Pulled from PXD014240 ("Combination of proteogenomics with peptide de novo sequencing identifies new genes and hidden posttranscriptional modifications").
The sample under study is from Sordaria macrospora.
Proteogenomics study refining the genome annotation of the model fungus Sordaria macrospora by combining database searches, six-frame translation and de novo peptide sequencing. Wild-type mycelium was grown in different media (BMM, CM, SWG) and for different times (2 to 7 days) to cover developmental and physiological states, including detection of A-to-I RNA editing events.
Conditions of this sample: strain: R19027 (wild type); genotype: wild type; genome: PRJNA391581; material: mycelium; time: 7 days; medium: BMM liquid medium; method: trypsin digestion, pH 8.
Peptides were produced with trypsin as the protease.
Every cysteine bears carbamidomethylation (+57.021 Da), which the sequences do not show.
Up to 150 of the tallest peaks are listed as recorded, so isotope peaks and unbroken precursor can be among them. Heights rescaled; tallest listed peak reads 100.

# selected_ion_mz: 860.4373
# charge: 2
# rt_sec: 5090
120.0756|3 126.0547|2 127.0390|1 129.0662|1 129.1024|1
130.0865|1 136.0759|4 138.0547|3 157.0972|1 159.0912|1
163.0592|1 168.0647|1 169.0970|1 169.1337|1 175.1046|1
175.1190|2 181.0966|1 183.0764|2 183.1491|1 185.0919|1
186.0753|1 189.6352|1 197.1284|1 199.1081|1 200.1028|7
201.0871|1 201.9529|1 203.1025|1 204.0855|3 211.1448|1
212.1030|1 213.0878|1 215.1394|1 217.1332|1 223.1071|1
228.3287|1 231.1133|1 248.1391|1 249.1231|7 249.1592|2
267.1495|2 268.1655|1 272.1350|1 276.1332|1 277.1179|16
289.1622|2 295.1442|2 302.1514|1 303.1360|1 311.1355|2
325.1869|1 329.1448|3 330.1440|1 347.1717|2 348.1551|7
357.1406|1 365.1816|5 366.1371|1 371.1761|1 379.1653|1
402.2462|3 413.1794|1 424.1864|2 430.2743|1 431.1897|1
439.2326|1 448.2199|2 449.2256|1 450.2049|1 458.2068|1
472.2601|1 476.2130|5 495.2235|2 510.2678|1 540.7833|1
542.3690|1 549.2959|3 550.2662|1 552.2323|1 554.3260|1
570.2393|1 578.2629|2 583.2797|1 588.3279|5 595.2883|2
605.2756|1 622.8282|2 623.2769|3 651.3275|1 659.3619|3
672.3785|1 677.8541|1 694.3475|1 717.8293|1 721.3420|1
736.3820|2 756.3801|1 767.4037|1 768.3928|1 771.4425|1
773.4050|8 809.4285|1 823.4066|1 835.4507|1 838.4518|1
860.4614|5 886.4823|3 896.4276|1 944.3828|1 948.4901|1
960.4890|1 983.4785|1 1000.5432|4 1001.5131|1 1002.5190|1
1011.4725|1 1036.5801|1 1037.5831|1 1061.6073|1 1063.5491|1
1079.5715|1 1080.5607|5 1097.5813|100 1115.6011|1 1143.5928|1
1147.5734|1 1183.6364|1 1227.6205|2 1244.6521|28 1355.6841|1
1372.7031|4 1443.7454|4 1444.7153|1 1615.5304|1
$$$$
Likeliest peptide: FEAQFPNLNAWLNR
Confidence: 99%
Elemental formula: C80H114N22O21 | Calculated mass: 1718.8529 Da | Error: +4.2 ppm | Share of listed intensity explained: 75% | Bonds covered: 11 of 13 | Source protein: Glutathione S-transferase (SMACR_04477, A0A8S9A1Q6) | Position in protein: 191-204 | Taxon: Sordaria macrospora | Peptide ends: one end was not made by the enzyme | Stretches of unproven order: F1-E2, P6-N7
Explained peaks:
* 159.0912 = immonium W
* 175.1190 = y(1)
* 183.0764 = internal EA-H2O
* 200.1028 = internal AQ
* 201.0871 = internal EA
* 212.1030 = internal PN
* 248.1391 = internal QF-CO
* 249.1231 = a(2)
* 272.1350 = y(2)-NH3
* 276.1332 = internal QF
* 277.1179 = b(2)
* 289.1622 = y(2)
* 311.1355 = internal EAQ-H2O
* 325.1869 = internal PNL
* 329.1448 = internal EAQ
* 330.1440 = b(3)-H2O
* 347.1717 = internal AQF
* 348.1551 = b(3)
* 402.2462 = y(3)
* 439.2326 = internal PNLN
* 448.2199 = a(4)
* 449.2256 = a(4) M+1
* 458.2068 = b(4)-H2O
* 476.2130 = b(4)
* 510.2678 = internal PNLNA
* 540.7833 = y(9)-NH3^2+
* 549.2959 = y(9)^2+
* 588.3279 = y(4)
* 595.2883 = a(5)
* 605.2756 = b(5)-H2O
* 622.8282 = y(10)^2+
* 623.2769 = b(5)
* 659.3619 = y(5)
* 756.3801 = y(6)-NH3
* 773.4050 = y(6)
* 886.4823 = y(7)
* 1080.5607 = y(9)-NH3
* 1097.5813 = y(9)
* 1227.6205 = y(10)-NH3
* 1244.6521 = y(10)
* 1355.6841 = y(11)-NH3
* 1372.7031 = y(11)
* 1443.7454 = y(12)